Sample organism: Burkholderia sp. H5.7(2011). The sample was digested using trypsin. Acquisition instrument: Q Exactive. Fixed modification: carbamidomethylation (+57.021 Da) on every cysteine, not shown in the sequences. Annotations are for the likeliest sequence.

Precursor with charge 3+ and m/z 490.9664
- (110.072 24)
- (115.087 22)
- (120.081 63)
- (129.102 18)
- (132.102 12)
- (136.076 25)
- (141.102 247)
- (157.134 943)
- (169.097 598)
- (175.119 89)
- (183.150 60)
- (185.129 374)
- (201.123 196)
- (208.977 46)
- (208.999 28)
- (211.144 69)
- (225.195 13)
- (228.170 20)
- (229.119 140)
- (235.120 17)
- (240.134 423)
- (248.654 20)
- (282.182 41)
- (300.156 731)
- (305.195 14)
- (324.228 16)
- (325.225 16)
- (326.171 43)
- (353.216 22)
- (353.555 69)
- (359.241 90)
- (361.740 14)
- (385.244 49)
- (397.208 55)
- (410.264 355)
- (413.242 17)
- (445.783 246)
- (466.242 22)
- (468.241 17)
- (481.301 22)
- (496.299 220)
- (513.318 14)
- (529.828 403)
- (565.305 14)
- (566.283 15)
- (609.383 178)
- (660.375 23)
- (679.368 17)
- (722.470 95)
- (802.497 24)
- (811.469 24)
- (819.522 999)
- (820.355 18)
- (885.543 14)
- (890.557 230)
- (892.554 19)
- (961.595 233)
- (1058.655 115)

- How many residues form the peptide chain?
  Peptide length = 14 residues.

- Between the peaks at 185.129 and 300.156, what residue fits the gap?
  With a residue mass of 115.027, aspartate (D) matches the gap of 115.027.

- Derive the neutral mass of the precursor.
  1469.877 Da, where the mass equals 3 times (m/z − 1.00728).

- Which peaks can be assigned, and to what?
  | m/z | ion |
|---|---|
| 110.072 | immonium H |
| 141.102 | internal-PA-CO |
| 157.134 | a2 |
| 169.097 | internal-PA |
| 175.119 | y1 |
| 183.150 | internal-LP-CO |
| 185.129 | b2 |
| 201.123 | internal-ID-CO |
| 211.144 | internal-LP |
| 229.119 | internal-ID |
| 240.134 | internal-PAA |
| 248.654 | y4²⁺ |
| 282.182 | internal-LPA |
| 300.156 | b3 |
| 305.195 | y5²⁺ |
| 324.228 | internal-PLL |
| 326.171 | internal-DLP |
| 353.216 | internal-LPAA |
| 359.241 | y3 |
| 361.740 | y6²⁺ |
| 385.244 | a4 |
| 397.208 | internal-DLPA |
| 410.264 | y7²⁺ |
| 413.242 | b4 |
| 445.783 | y8²⁺ |
| 481.301 | y9²⁺ |
| 496.299 | y4 |
| 529.828 | y10²⁺ |
| 609.383 | y5 |
| 722.470 | y6 |
| 802.497 | y7-NH3 |
| 819.522 | y7 |
| 890.557 | y8 |
| 961.595 | y9 |
| 1058.655 | y10 |

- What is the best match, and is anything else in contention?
  AIDLPAAPLLHALR (confidence 99%)